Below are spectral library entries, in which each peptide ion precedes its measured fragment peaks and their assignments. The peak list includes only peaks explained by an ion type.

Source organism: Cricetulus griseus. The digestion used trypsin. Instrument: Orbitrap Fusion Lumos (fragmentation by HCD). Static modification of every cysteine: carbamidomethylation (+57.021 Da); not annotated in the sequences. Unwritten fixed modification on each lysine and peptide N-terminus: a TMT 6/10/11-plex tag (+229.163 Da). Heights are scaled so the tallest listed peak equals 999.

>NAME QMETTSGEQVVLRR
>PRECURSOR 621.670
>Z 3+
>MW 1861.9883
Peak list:
  158.092, 78 y1-NH3
  171.076, 94 TS-H2O internal
  175.119, 846 y1
  187.071, 59 GE internal
  189.087, 69 TS internal
  230.170, 999 tag ion
  272.190, 79 y4++
  314.193, 78 y2-NH3
  321.724, 66 y5++
  330.234, 136 a1
  358.229, 442 b1
  377.241, 108 y6-NH3++
  385.754, 174 y6++
  427.277, 240 y3-NH3
  478.786, 66 y8++
  489.269, 362 b2
  522.302, 79 y9++
  526.346, 435 y4-NH3
  543.372, 84 y4
  590.316, 81 a3
  618.311, 684 b3
  623.348, 130 y11++
  625.414, 318 y5-NH3
  687.870, 85 y12++
  691.367, 62 a4
  701.349, 227 b4-H2O
  719.360, 506 b4
  753.390, 268 y13++
  753.472, 214 y6-NH3
  770.502, 97 y6
  792.411, 69 a5
  802.396, 86 b5-H2O
  820.407, 331 b5
  844.941, 73 b13++
  882.518, 84 y7-NH3
  907.439, 174 b6
  939.538, 176 y8-NH3
  946.452, 144 b7-H2O
  964.461, 224 b7
  1026.568, 243 y9-NH3
  1065.505, 144 a8
  1093.503, 285 b8
  1127.614, 130 y10-NH3
  1221.561, 100 b9
  1228.668, 86 y11-NH3
  1320.634, 89 b10
  1488.746, 100 y13-NH3
END
Match probability: 0.99

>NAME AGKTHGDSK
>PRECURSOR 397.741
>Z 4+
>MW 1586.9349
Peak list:
  230.170, 999 tag ion
  273.212, 53 a1
  301.207, 102 b1
  310.115, 26 HGD internal
  337.545, 35 b6+++
  358.231, 53 b2
  358.248, 283 b3++
  375.886, 50 b7+++
  376.276, 359 y1
  399.766, 139 b4-H2O++
  408.771, 412 b4++
  463.307, 645 y2
  477.302, 36 b5++
  563.326, 60 b7++
  578.336, 115 y3
  635.357, 270 y4
END
Match probability: 0.99

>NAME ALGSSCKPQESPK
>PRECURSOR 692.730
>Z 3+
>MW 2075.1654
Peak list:
  230.170, 999 tag ion
  273.213, 138 a1
  301.208, 263 b1
  376.276, 171 y1
  386.297, 45 a2
  414.291, 110 b2
  471.313, 81 b3
  473.329, 457 y2
  530.351, 49 a4
  558.345, 63 b4
  560.361, 235 y3
  581.837, 243 b7++
  617.382, 29 a5
  636.391, 40 y7++
  645.378, 63 b5
  671.393, 32 y4-H2O
  686.725, 59 prec-H2O+++
  689.404, 117 y4
  694.393, 112 b9++
  758.914, 161 b10++
  777.414, 52 a6
  793.425, 26 b11-H2O++
  800.436, 35 y5-NH3
  802.430, 126 b11++
  805.409, 83 b6
  817.462, 39 y5
  831.949, 150 y11++
  879.480, 31 y12-H2O++
  888.491, 149 y12++
  896.503, 32 y6-H2O
  914.516, 517 y6
  1134.674, 40 a7
  1162.667, 48 b7
  1603.854, 27 b11
END
Match probability: 0.99

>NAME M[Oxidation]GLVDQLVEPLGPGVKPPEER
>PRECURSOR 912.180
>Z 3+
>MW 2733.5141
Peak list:
  175.119, 276 y1
  212.103, 68 GPG internal
  230.170, 999 tag ion
  268.166, 88 PLG internal
  304.162, 253 y2
  357.177, 53 DQL internal
  370.230, 65 b2-CH4SO
  377.206, 52 b1
  434.227, 56 b2
  483.313, 247 b3-CH4SO
  530.257, 54 y4
  547.312, 236 b3
  582.382, 236 b4-CH4SO
  610.284, 118 y5-NH3
  611.409, 133 PGVK internal
  619.359, 231 y9++
  627.310, 581 y5
  646.380, 275 b4
  647.870, 306 y10++
  697.409, 521 b5-CH4SO
  704.413, 68 y11++
  752.938, 394 y12++
  761.406, 201 b5
  817.460, 66 y13++
  825.467, 705 b6-CH4SO
  889.465, 502 b6
  890.847, 79 prec-CH4SO+++
  891.181, 185 prec-CH4SO+++ iso1
  938.551, 419 b7-CH4SO
  984.568, 119 y6
  1002.549, 205 b7
  1037.620, 251 b8-CH4SO
  1083.629, 55 y7
  1140.655, 58 y8
  1166.663, 283 b9-CH4SO
  1230.662, 78 b9
  1237.711, 349 y9
  1277.710, 68 y10-NH3
  1294.732, 479 y10
  1407.817, 153 y11
  1487.847, 73 y12-NH3
  1504.870, 766 y12
  1615.903, 85 y13-H2O
  1633.911, 170 y13
  1732.981, 80 y14
END
Match probability: 0.99